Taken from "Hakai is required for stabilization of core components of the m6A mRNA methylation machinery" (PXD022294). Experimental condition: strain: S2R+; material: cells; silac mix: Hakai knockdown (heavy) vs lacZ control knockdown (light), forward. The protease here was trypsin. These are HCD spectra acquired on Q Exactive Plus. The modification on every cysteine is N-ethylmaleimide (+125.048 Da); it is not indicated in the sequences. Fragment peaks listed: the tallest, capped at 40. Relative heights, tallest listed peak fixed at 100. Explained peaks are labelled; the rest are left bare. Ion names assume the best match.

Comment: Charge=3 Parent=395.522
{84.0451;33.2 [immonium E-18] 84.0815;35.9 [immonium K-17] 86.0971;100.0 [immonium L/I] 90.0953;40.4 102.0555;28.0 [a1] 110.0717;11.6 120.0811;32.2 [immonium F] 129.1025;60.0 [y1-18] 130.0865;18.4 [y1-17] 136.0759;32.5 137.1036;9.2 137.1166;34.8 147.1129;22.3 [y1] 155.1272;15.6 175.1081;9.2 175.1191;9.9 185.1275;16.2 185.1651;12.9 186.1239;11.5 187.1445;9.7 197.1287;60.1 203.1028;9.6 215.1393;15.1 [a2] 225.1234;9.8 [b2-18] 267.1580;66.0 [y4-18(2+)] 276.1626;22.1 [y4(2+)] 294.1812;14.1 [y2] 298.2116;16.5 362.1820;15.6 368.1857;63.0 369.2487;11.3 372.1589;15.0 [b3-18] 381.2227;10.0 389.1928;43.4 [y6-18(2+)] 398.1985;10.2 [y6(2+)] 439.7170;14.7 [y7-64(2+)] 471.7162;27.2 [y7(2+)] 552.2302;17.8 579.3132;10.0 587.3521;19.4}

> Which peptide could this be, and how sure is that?
ELM[Oxidation]EDEKFK
Est. probability: 99%